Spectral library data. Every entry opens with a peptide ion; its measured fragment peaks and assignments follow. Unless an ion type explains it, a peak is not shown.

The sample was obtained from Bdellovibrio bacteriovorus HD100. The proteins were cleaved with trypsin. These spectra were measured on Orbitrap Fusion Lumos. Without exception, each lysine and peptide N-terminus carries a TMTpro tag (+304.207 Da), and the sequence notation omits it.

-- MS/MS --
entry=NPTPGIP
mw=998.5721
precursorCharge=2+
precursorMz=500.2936
# mass,Relative,Annotation
116.071,44.4,y1
155.081,20.0,internal-PG
229.154,1.5,y2
268.165,11.3,y3-18
286.180,27.7,y3
305.214,6.1,whole tag
383.228,1.8,y4
391.263,5.7,a1
419.257,100.0,b1
516.310,9.9,b2
589.362,14.1,a3
599.348,10.4,b3-18
600.333,1.3,b3-17
617.358,62.6,b3
743.437,4.9,a5
753.423,1.6,b5-18
754.402,2.9,b5-17
771.432,64.6,b5
856.521,8.8,a6
884.515,6.8,b6
Confidence in the match: 99%

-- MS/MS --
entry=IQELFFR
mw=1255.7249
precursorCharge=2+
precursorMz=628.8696
# mass,Relative,Annotation
175.119,52.5,y1
305.160,29.2,y2-17
305.213,18.1,whole tag
322.186,11.6,y2
371.192,21.1,internal-QEL
390.200,3.9,internal-ELF
390.302,17.8,a1
418.298,39.8,b1
452.229,17.1,y3-17
469.255,11.6,y3
518.262,8.8,internal-QELF
546.355,23.5,b2
565.312,4.3,y4-17
582.339,68.1,y4
620.356,48.4,prec-17(2+)
647.401,11.5,a3
675.398,100.0,b3
711.378,9.7,y5
760.488,7.5,a4
788.482,76.0,b4
821.435,4.2,y6-18
822.410,5.3,y6-17
839.439,33.7,y6
907.555,12.3,a5
935.551,40.2,b5
Confidence in the match: 99%